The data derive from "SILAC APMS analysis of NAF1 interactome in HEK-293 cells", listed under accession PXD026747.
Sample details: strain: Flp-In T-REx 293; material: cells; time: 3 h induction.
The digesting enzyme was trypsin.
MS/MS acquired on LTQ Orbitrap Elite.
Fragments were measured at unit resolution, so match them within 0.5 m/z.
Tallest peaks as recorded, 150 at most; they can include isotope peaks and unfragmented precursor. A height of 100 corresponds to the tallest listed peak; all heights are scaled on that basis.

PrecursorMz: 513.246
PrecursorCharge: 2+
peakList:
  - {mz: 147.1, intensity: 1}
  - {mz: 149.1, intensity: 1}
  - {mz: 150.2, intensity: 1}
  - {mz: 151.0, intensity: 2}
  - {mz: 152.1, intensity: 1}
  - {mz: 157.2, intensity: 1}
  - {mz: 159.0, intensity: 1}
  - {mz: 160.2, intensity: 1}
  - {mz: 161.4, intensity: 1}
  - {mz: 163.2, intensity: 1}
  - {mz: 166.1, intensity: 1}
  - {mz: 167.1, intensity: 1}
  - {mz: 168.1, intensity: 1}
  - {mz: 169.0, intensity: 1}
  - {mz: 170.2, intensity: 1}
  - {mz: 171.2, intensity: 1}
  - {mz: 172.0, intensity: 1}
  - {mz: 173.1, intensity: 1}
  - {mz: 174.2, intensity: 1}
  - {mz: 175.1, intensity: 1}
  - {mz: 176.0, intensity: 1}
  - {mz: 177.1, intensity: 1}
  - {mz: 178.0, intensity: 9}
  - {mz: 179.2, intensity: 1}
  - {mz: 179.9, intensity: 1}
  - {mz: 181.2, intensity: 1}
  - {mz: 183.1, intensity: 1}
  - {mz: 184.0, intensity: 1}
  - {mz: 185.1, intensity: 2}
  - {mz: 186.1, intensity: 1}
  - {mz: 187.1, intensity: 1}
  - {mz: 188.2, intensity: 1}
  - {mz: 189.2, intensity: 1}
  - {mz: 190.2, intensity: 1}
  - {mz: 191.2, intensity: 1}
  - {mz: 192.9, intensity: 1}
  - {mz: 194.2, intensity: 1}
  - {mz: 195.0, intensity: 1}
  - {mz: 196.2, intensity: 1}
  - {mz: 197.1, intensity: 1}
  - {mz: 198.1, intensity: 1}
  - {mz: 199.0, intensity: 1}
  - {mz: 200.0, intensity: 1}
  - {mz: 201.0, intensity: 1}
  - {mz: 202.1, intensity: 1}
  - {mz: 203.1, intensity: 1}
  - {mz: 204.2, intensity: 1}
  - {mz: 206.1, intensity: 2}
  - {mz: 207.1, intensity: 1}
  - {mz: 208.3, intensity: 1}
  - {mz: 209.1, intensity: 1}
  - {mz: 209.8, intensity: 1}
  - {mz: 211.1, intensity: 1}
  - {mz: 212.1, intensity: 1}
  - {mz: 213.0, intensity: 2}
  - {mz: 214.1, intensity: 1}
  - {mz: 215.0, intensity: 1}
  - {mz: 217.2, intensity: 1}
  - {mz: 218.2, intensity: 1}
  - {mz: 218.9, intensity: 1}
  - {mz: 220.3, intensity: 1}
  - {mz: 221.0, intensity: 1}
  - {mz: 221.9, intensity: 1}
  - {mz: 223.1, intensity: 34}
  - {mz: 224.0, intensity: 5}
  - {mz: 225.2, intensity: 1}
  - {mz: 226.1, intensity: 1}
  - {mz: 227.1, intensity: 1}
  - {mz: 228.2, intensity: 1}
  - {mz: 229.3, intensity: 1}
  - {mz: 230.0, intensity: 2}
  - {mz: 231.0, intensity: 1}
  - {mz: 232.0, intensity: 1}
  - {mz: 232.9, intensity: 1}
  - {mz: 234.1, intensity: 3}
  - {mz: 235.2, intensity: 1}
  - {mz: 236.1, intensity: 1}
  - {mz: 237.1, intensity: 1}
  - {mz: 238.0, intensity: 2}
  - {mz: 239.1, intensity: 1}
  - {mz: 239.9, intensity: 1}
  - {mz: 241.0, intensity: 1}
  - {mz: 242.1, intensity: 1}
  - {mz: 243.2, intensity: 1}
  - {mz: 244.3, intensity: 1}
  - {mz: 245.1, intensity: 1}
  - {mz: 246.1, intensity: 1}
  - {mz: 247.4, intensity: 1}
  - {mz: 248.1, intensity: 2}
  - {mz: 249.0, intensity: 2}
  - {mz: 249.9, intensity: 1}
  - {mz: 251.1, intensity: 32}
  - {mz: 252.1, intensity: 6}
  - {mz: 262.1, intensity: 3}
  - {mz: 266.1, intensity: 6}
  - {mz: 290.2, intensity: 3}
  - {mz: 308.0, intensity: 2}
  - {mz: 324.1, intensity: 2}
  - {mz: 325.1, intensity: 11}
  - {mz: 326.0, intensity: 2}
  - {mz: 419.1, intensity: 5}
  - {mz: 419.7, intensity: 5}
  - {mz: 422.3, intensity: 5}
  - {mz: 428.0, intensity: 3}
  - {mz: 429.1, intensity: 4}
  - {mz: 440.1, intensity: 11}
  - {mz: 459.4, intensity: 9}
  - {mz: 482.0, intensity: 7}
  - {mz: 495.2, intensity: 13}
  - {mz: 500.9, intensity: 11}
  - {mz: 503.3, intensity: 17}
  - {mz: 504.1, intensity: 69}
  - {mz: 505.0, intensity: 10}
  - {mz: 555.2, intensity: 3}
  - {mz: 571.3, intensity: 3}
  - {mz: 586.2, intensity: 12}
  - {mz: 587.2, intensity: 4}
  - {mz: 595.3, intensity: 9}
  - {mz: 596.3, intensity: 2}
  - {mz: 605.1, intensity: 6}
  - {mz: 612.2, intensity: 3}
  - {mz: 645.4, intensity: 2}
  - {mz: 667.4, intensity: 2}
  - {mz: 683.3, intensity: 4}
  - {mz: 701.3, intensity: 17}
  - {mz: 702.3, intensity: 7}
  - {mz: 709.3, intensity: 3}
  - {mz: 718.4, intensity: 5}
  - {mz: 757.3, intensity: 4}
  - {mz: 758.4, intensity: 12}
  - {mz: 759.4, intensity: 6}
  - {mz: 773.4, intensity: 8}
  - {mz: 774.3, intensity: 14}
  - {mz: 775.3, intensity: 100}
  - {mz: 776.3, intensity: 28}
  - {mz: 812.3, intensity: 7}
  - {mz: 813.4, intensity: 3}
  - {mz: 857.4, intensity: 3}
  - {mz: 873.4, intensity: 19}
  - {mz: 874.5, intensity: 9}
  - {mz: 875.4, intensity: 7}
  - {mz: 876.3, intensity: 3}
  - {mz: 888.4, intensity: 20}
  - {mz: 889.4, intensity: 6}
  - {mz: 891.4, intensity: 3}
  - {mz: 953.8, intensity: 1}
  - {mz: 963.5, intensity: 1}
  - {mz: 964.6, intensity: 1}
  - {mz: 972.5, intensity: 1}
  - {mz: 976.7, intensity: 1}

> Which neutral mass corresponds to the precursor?
Mass (neutral) 1024.477 Da, computed as (m/z − 1.00728) × 2.

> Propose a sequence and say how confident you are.
HIGYDDSSK(+4.03) 99%

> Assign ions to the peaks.
325.1 y(3), 440.1 y(4), 555.2 y(5), 718.4 y(6), 775.3 y(7), 888.4 y(8), 251.1 b(2), 586.2 b(5), 701.3 b(6), 422.3 y(4)-H2O, 757.3 y(7)-H2O, 758.4 y(7)-NH3, 290.2 b(3)-H2O, 683.3 b(6)-H2O, 857.4 b(8)-H2O, 223.1 a(2), 504.1 prec-H2O 2+, 587.2 b(5) M+1, 702.3 b(6) M+1, 759.4 y(7)-NH3 M+1, 776.3 y(7) M+1, 889.4 y(8) M+1

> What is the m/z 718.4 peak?
m/z 718.4 is assigned as y(6), that is, the last 6 residues (YDDSSK), charge 1+.

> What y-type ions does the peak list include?
y3, y4, y5, y6, y7 and y8.

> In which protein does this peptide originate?
S-adenosylmethionine synthase isoform type-2 (MAT2A, P31153), residues 89 to 97.